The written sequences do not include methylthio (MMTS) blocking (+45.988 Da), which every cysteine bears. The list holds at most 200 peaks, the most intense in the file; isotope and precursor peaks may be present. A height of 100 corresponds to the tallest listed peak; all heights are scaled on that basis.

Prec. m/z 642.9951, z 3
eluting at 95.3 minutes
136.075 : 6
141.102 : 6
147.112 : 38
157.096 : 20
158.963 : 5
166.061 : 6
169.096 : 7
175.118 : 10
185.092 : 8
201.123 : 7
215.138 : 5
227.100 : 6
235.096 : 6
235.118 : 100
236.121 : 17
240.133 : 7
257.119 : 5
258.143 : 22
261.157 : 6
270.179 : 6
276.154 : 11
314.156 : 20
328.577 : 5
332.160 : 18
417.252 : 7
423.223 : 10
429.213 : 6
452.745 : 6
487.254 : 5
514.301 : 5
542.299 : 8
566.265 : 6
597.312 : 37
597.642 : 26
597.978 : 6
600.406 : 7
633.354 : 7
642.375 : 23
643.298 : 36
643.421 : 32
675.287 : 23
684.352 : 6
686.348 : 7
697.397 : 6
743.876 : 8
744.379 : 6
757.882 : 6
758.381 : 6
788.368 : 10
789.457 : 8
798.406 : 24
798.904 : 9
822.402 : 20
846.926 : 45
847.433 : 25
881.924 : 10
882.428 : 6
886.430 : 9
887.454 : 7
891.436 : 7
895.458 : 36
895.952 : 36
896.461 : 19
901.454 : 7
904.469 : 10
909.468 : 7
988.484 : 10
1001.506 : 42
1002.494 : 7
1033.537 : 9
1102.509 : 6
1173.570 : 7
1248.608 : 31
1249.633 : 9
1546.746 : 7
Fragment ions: {"147.112": "y1", "276.154": "y2", "423.223": "y3", "633.354": "y5", "789.457": "y6", "452.745": "y7(2+)", "1033.537": "y8", "1248.608": "y10", "798.406": "y13(2+)", "846.926": "y14(2+)", "895.458": "y15(2+)", "235.118": "b2", "566.265": "b5", "258.143": "y2-H2O", "887.454": "y7-NH3", "314.156": "b3-H2O", "743.876": "b13-H2O(2+)", "881.924": "b15-H2O(2+)", "157.096": "int PS-CO", "185.092": "int PS", "201.123": "int IS", "261.157": "int FI", "332.160": "int PSF", "429.213": "int PPSF", "487.254": "int PIFE", "542.299": "int PPSFI", "236.121": "b2 M+1", "744.379": "b13-H2O(2+) M+1", "798.904": "y13(2+) M+1", "847.433": "y14(2+) M+1", "882.428": "b15-H2O(2+) M+1", "895.952": "y15(2+) M+1", "896.461": "y15(2+) M+2"}
Peptide: HPPSFISQEDRPIFEK
Est. probability: 0.99
Modified residues: none; Calculated mass: 1925.9636 Da; Bond coverage: 12 of 15; Organism: Saccharomyces cerevisiae; Neutral mass: 1925.963 Da

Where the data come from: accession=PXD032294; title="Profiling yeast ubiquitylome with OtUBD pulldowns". The sample is from Saccharomyces cerevisiae. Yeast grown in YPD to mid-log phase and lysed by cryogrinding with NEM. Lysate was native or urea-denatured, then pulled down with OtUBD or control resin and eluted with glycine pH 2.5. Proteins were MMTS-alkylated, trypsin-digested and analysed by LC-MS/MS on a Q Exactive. Experimental condition: material: whole cell lysate, affinity pulldown eluate; medium: YPD; time: mid-exponential phase. enzyme=trypsin. Data acquired on Q Exactive.